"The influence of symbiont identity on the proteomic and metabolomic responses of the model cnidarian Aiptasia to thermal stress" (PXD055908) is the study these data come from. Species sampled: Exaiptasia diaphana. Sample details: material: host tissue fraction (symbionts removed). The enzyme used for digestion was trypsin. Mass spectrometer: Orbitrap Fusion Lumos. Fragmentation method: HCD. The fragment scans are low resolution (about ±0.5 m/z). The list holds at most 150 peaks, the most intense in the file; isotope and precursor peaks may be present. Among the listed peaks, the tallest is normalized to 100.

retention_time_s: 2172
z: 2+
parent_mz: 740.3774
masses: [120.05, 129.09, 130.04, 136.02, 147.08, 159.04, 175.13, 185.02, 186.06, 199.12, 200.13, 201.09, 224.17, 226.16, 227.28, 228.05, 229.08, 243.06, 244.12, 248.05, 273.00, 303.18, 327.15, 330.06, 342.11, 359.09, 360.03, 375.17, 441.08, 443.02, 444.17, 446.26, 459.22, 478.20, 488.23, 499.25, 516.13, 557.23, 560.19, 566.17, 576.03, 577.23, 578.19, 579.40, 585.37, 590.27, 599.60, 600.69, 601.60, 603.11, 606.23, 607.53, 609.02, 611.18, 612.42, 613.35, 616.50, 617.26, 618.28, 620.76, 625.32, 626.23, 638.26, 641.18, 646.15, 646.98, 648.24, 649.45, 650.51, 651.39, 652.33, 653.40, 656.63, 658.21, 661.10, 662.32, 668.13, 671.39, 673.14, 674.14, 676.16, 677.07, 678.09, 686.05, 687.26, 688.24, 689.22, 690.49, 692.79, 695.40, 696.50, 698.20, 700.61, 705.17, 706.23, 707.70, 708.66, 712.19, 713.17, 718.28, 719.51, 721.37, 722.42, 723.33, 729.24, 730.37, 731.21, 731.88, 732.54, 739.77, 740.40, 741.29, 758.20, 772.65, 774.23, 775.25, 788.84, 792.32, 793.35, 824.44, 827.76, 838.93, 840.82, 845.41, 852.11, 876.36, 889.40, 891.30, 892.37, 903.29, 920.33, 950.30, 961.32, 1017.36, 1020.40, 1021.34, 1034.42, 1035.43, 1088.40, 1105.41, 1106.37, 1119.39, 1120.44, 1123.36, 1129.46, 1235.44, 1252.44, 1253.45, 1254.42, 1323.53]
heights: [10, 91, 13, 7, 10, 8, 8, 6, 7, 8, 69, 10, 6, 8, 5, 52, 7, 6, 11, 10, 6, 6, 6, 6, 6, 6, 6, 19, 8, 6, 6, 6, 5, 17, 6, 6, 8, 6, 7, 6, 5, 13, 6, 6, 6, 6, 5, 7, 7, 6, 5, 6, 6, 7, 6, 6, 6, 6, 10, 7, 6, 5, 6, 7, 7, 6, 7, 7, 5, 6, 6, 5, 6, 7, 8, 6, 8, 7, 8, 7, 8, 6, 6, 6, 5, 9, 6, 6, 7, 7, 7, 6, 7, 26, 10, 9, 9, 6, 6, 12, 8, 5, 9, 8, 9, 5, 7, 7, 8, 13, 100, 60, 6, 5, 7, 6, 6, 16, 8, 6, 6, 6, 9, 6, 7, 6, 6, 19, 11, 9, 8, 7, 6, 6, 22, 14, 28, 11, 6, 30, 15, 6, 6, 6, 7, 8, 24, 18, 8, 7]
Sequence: (cam)-VAFANQSQVTETK
How sure: probable
Elemental formula: C63H102N18O23 | Precursor mass error: +2.5 ppm | Cleavages seen: 11 of 12 | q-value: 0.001 | Protein: C2 domain-containing protein (A0A913YG55) | Protein positions: 910-922 | Species: Exaiptasia diaphana | Precursor neutral mass: 1478.740 Da
Annotated peaks: 147.08: y1, 248.05: y2, 478.20: y4, 577.23: y5, 705.17: y6, 792.32: y7, 920.33: y8, 1034.42: y9, 1105.41: y10, 1252.44: y11, 1323.53: y12, 228.05: b2, 375.17: b3, 446.26: b4, 688.24: b6, 903.29: b8, 359.09: y3-H2O, 1017.36: y9-NH3, 1088.40: y10-NH3, 758.20: b7-NH3, 129.09: a1, 200.13: a2, 120.05: immonium F, 578.19: y5 isotope, 706.23: y6 isotope, 793.35: y7 isotope, 1035.43: y9 isotope, 1106.37: y10 isotope, 1253.45: y11 isotope